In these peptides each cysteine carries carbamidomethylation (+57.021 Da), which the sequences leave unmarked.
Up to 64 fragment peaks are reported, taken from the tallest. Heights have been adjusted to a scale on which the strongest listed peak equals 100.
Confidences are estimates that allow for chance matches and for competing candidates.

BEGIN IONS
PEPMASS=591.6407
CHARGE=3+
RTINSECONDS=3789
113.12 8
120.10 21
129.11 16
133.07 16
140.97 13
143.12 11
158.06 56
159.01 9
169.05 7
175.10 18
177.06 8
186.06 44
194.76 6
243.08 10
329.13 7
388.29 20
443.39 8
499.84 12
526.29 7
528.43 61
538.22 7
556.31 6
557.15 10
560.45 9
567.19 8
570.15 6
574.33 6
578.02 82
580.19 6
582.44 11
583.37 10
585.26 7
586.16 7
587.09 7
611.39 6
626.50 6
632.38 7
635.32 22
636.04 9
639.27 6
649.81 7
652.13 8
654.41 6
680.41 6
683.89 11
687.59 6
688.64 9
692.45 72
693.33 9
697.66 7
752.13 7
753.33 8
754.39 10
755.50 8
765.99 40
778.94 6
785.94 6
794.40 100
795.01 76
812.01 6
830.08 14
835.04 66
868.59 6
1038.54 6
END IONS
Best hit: NAGFNDVGLLTAPDGRR
Confidence: 0.99
Calculated monoisotopic mass: 1771.8965 Da
Precursor mass error: +2.1 ppm
Observed mass: 1771.900 Da
Order taken from the database: L10-P13, G15-R16
Assigned peaks:
| m/z | ion |
|---|---|
| 175.10 | y1 |
| 194.76 | y3 2+ |
| 443.39 | y8 2+ |
| 499.84 | y9 2+ |
| 528.43 | y10 2+ |
| 578.02 | y11 2+ |
| 635.32 | y12 2+ |
| 692.45 | y13 2+ |
| 765.99 | y14 2+ |
| 794.40 | y15 2+ |
| 830.08 | y16 2+ |
| 186.06 | b2 |
| 243.08 | b3 |
| 636.04 | b13 2+ |
| 582.44 | y5-H2O |
| 654.41 | y6-NH3 |
| 754.39 | y7-H2O |
| 169.05 | b2-NH3 |
| 158.06 | a2 |
| 388.29 | y3 or b8 2+ |
| 120.10 | immonium F |

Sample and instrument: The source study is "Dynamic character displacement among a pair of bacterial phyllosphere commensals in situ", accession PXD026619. Organisms in this study: Rhizobium sp. Leaf68 and Sphingomonas sp. Leaf257. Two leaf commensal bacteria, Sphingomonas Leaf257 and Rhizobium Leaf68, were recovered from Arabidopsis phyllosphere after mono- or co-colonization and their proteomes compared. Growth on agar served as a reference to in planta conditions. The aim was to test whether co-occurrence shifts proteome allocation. Proteins were cut into peptides with trypsin. The spectra come from Orbitrap Fusion, and fragmentation was by HCD. Fragments were measured at unit resolution, so match them within 0.5 m/z.